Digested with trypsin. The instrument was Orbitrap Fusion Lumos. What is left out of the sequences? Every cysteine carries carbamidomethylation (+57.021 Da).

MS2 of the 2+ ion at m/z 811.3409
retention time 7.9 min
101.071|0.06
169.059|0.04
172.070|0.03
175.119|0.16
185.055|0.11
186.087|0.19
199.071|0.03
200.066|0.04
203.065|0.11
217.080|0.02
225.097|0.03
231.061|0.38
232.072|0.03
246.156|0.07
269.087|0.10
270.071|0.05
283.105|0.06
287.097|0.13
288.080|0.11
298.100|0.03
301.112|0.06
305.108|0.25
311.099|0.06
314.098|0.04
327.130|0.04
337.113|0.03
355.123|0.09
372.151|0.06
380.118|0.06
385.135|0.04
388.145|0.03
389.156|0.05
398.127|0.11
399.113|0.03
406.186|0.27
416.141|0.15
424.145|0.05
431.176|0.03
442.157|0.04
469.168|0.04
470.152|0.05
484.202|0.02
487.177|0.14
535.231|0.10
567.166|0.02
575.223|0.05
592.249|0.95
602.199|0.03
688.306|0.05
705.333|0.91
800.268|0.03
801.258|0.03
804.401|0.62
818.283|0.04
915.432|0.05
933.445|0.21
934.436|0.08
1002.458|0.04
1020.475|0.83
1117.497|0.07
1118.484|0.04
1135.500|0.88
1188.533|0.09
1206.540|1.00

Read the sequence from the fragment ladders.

The precursor ion (m/z 811.3409, charge 2+) has a neutral mass of 1620.667 Da.

y ladder, read from the C-terminal end, beginning with water plus a proton (19.018):
y1 175.119: +156.101 = R
y2 246.156: +71.037 = A
y3 406.186: +160.030 = C(+57.02)
y4 535.231: +129.045 = E
y5 592.249: +57.018 = G
y6 705.333: +113.084 = L/I
y7 804.401: +99.068 = V
y8 933.445: +129.044 = E
y9 1020.475: +87.030 = S
y10 1135.500: +115.025 = D
y11 1206.540: +71.040 = A
Spacing between the final y ion and MH+: 415.13 = an open gap

The b ions, taken from the N-terminus, build up from a proton (1.007):
b2 231.061: +230.054 = a mass that would fit D + D
b3 288.080: +57.019 = G
b4 416.141: +128.061 = Q
b5 487.177: +71.036 = A
b6 602.199: +115.022 = D
b8 818.283: +216.084 = a gap that fits D + T, or E + S (order open)

The steps fix [230.054]GQADSEVLGECAR, where a mass stands for residues that they leave open. L is written for L/I.

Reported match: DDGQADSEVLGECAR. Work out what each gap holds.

230.054 = DD (calculated 230.054)
Whole peptide: calculated 1620.669 Da, measured 1620.667.

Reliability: very high
Labelled peaks: 101.071 is immonium Q; 175.119 is y1; 186.087 is int. GQ; 199.071 is int. SE-H2O; 203.065 is a2; 217.080 is int. SE; 231.061 is b2; 246.156 is y2; 270.071 is b3-H2O; 288.080 is b3; 301.112 is int. DGQ; 372.151 is int. DGQA; 388.145 is a4; 389.156 is y3-NH3; 398.127 is b4-H2O; 399.113 is b4-NH3; 406.186 is y3; 416.141 is b4; 431.176 is int. DSEV; 469.168 is b5-H2O; 470.152 is b5-NH3; 487.177 is b5; 535.231 is y4; 575.223 is y5-NH3; 592.249 is y5; 602.199 is b6; 688.306 is y6-NH3; 705.333 is y6; 800.268 is b8-H2O; 801.258 is b8-NH3; 804.401 is y7; 818.283 is b8; 915.432 is y8-H2O; 933.445 is y8; 1002.458 is y9-H2O; 1020.475 is y9; 1117.497 is y10-H2O; 1118.484 is y10-NH3; 1135.500 is y10; 1188.533 is y11-H2O; 1206.540 is y11